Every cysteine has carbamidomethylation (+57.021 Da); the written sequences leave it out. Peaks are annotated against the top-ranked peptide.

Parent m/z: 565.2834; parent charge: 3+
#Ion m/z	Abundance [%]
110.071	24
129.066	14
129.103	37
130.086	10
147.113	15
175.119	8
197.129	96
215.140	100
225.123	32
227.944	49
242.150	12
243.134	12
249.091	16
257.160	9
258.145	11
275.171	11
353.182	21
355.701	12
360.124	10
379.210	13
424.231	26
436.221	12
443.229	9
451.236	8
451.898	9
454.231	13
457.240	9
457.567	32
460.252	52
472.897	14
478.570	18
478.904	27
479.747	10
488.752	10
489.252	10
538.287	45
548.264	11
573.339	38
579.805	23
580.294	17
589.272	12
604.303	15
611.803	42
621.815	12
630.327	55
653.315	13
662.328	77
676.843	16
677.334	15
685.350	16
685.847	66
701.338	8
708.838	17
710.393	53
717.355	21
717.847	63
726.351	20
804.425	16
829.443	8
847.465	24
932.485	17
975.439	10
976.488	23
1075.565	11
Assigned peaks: [(147.113, "y1"), (275.171, "y2"), (460.252, "y4"), (573.339, "y5"), (710.393, "y6"), (355.701, "y6^2"), (424.231, "y7^2"), (976.488, "y8"), (488.752, "y8^2"), (1075.565, "y9"), (538.287, "y9^2"), (611.803, "y10^2"), (662.328, "y11^2"), (726.351, "y12^2"), (243.134, "b2"), (129.103, "y1-H2O"), (130.086, "y1-NH3"), (257.160, "y2-H2O"), (258.145, "y2-NH3"), (443.229, "y4-NH3"), (479.747, "y8-H2O^2"), (579.805, "y10-CH4SO^2"), (630.327, "y11-CH4SO^2"), (717.355, "y12-H2O^2"), (717.847, "y12-NH3^2"), (225.123, "b2-H2O"), (353.182, "b3-H2O"), (454.231, "b4-H2O"), (701.338, "b12-H2O^2"), (215.140, "a2"), (242.150, "internal LQ"), (249.091, "internal TM[+15.9949]"), (110.071, "immonium H"), (489.252, "y8^2+i")]
Candidate: ELQTM[+15.9949]VEHHLGQQK
Est. probability: 0.99
Close rivals: none
Modified residues: oxidation on M5; Molecular formula: C71H116N22O24S; Theoretical neutral mass: 1692.8254 Da; Precursor mass error: +1.8 ppm; Bonds covered: 11 of 13; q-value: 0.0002; Observed mass: 1692.828 Da; Residues the ladder does not order: E1-L2, G11-Q12

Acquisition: Organisms in this study: Mus musculus and Heterocephalus glaber. The sample: extract: in-gel tryptic digest. Digested with trypsin. Instrument: Orbitrap Exploris 480; fragmentation: HCD.